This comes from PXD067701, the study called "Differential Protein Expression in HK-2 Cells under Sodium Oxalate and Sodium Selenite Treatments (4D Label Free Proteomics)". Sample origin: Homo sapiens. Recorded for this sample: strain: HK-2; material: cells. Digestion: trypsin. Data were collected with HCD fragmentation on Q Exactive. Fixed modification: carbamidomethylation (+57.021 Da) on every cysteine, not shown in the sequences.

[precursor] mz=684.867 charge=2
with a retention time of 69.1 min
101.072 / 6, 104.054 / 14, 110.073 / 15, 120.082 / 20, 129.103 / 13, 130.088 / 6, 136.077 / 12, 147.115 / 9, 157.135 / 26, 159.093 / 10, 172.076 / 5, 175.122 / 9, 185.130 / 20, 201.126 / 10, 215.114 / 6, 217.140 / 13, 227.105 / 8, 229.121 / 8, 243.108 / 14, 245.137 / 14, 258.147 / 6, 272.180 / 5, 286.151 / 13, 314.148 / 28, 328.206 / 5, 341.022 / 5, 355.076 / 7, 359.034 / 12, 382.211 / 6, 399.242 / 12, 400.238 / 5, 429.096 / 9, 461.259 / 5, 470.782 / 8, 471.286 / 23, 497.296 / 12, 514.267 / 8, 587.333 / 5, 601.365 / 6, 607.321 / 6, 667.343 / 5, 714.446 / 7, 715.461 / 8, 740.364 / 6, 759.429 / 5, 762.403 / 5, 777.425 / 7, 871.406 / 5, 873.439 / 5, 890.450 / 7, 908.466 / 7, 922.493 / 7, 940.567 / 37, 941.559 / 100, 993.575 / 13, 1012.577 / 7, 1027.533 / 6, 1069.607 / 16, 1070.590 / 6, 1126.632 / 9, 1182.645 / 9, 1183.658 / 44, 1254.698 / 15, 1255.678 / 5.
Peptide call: DILHQVAMWQK (high)
Mods: none
Calculated monoisotopic mass: 1367.7020 Da
Intensity explained: 20%
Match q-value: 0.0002
Protein: Large ribosomal subunit protein uL4m (MRPL4, Q9BYD3)
Residues: 94-104
Species: Homo sapiens
Neutral mass: 1367.719 Da
Peptide ends: one end was not made by the enzyme
Matched peaks:
101.072  Imm-Q
104.054  Imm-M
110.073  Imm-H
129.103  y1-H2O
130.088  y1-NH3
147.115  y1
159.093  Imm-W
201.126  a2
229.121  b2
258.147  y2-NH3
461.259  y3
514.267  y8^2
607.321  b5
759.429  b7-H2O
762.403  y6
777.425  b7
873.439  y7-NH3
890.450  y7
908.466  b8
1027.533  y8